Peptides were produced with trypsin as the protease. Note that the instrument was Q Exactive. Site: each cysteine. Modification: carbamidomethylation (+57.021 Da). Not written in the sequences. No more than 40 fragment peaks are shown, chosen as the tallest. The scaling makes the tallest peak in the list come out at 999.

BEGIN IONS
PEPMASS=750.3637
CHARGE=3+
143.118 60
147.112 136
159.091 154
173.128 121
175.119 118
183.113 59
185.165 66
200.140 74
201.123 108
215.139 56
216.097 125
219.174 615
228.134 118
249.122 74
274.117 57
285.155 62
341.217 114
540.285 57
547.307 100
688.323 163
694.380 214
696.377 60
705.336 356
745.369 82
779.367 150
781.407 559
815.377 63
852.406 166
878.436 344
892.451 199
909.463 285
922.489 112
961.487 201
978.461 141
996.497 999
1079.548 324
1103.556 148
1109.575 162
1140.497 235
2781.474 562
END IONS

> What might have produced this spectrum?
QVGCFLFGCAISQSFTDIAK
P(correct): 99%

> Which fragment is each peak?
147.112: y1, 547.307: y5, 694.380: y6, 781.407: y7, 909.463: y8, 996.497: y9, 1109.575: y10, 228.134: b2, 285.155: b3, 705.336: b6, 852.406: b7, 1140.497: b10, 201.123: y2-NH3, 200.140: a2, 216.097: internal-SQ, 249.122: internal-FT

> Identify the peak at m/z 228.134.
The peak at m/z 228.134 is assigned to b2, which represents the first 2 residues (QV), charge 1+.

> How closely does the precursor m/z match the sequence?
Since the calculated m/z is 750.3625, the error works out to +1.6 ppm.

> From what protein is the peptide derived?
Phospholipid phosphatase 3 (PLPP3, O14495), residues 129 to 148.

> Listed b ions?
b2, b3, b6, b7 and b10.